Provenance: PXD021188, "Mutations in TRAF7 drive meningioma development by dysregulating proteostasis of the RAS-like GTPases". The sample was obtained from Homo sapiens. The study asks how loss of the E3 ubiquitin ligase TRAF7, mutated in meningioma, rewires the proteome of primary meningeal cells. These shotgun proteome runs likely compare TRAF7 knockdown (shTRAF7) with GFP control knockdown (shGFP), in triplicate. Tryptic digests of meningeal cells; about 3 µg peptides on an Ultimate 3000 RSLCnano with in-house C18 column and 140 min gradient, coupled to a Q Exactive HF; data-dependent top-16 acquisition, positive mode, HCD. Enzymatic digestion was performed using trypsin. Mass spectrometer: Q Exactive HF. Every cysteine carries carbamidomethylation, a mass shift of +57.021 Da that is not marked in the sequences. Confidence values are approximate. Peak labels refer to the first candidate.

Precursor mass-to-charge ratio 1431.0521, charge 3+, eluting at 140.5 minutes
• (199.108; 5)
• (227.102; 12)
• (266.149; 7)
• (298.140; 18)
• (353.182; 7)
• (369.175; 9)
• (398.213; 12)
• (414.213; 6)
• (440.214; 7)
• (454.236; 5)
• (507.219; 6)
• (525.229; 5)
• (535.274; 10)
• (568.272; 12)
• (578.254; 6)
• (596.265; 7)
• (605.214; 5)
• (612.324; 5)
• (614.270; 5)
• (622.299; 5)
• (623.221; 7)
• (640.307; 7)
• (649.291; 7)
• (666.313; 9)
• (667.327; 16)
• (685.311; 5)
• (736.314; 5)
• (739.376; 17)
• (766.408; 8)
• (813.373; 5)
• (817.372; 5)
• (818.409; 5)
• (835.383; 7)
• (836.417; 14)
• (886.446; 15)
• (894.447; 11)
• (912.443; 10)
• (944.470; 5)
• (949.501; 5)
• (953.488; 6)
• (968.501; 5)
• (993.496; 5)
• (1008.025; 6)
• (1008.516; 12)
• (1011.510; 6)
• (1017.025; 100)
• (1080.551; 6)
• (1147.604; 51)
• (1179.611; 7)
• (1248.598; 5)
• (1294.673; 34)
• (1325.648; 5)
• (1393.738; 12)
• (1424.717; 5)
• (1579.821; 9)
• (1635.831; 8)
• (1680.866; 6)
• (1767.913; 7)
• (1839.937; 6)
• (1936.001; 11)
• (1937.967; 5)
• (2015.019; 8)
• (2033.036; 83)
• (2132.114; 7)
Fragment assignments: y18^2 (1017.025) | y18 (2033.036) | y10 (1147.604) | y11 (1294.673) | internal-PEA (298.140) | y7 (836.417) | y3 (398.213) | y12 (1393.738) | internal-PE (227.102) | internal-PEAAAQ (568.272) | y18-17^2 (1008.516) | y17 (1936.001) | b10 (912.443) | y4 (535.274) | y5 (666.313) | internal-PEAA (369.175) | y13 (1579.821) | y18-18 (2015.019) | internal-PPASTW (640.307) | internal-PPAS (353.182) | b7-18 (596.265) | y5-17 (649.291) | y15 (1767.913) | y19 (2132.114) | internal-PPA (266.149) | internal-PEAAA (440.214) | y18-18^2 (1008.025) | y14 (1680.866) | b11 (1011.510) | internal-VQW (414.213) | internal-TP (199.108) | b9 (813.373) | b8 (685.311) | b13 (1325.648) | b6-18 (525.229) | y8 (949.501) | y17^2 (968.501) | b11-18 (993.496) | b14 (1424.717)
Sequences that fit:
- GSTPEAAAQVVQWVSFADSDIVPPASTWVFPTLGIMHHNK [99%]
Monoisotopic mass: 4290.1208 Da
Backbone bonds with an ion: 20 of 39
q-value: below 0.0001
From protein: Elongation factor 1-gamma (EEF1G, P26641)
Precursor neutral mass: 4290.134 Da
Order not fixed by the main ion series: G1-A8, Q12-W13, S15-I21, P24-A25, P31-T32, G34-I35, H38-K40